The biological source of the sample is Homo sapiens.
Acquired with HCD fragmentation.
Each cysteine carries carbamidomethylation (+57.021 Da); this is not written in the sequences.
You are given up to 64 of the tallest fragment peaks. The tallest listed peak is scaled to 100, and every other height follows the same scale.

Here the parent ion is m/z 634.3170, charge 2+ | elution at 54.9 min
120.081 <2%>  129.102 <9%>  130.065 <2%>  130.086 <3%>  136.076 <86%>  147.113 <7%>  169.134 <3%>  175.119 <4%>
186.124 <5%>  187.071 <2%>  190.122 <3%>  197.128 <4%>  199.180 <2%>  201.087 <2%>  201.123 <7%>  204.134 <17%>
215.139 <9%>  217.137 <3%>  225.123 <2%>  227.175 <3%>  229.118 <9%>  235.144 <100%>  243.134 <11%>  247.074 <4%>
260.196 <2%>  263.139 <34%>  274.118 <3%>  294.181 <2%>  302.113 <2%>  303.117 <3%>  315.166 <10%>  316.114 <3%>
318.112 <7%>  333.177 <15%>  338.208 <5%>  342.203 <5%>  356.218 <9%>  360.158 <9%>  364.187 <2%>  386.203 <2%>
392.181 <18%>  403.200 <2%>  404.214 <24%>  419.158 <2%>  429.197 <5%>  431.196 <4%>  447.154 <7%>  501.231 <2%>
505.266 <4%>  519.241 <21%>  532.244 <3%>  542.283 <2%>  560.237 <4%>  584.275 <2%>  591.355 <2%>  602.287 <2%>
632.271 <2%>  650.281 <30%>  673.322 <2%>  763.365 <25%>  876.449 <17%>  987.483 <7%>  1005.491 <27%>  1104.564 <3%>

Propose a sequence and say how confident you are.
YVELLMDAEGK
Certainty: high

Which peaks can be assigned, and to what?
129.10 y1-H2O, 130.09 y1-NH3, 136.08 immonium Y, 147.11 y1, 186.12 y2-H2O, 187.07 int(DA), 199.18 int(LL-CO), 201.09 int(AE), 201.12 int(VE-CO), 204.13 y2, 215.14 int(EL-CO), 225.12 int(EL-H2O), 227.18 int(LL), 229.12 int(VE), 235.14 a2, 243.13 int(EL), 247.07 int(MD), 263.14 b2, 315.17 y3-H2O, 316.11 int(DAE), 318.11 int(MDA), 333.18 y3, 338.21 int(ELL-H2O), 342.20 int(VEL), 356.22 int(ELL), 360.16 int(LMD), 364.19 a3, 386.20 y4-H2O, 392.18 b3, 404.21 y4, 431.20 int(LMDA), 447.15 int(MDAE), 501.23 y5-H2O, 505.27 b4, 519.24 y5, 632.27 y6-H2O, 650.28 y6, 763.37 y7, 876.45 y8, 987.48 y9-H2O, 1005.49 y9, 1104.56 y10

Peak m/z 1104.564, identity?
The signal at m/z 1104.564 is annotated y10: the last 10 residues (VELLMDAEGK), charge 1+.

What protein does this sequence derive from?
Heterogeneous nuclear ribonucleoprotein M (HNRNPM, P52272), residues 100 to 110.